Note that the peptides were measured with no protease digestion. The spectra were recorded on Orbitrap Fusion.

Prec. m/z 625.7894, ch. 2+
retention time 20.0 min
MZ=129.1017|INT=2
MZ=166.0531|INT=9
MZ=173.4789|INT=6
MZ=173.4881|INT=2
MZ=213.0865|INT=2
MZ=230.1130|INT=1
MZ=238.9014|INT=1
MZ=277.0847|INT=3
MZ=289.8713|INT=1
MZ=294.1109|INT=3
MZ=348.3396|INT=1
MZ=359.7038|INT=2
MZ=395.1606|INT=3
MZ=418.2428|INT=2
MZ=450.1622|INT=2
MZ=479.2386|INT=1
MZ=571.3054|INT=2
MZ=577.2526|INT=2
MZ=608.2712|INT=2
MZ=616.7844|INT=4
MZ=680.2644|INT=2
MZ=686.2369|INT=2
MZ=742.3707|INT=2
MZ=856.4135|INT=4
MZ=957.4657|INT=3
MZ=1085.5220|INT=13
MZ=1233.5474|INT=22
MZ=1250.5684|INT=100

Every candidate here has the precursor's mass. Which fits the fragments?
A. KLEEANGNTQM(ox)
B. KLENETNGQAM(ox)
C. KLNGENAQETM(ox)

A, KLEEANGNTQM(ox). Matched b and y ions: 10 for A, 2 for B and 2 for C.

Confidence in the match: almost certain, 99%
Ions assigned: 166.0531 = y1, 230.1130 = y2-CH4SO, 277.0847 = y2-NH3, 294.1109 = y2, 395.1606 = y3, 479.2386 = b9++, 571.3054 = b5, 616.7844 = precursor-H2O++, 680.2644 = y6, 742.3707 = b7, 856.4135 = b8, 957.4657 = b9, 1085.5220 = b10, 1250.5684 = precursor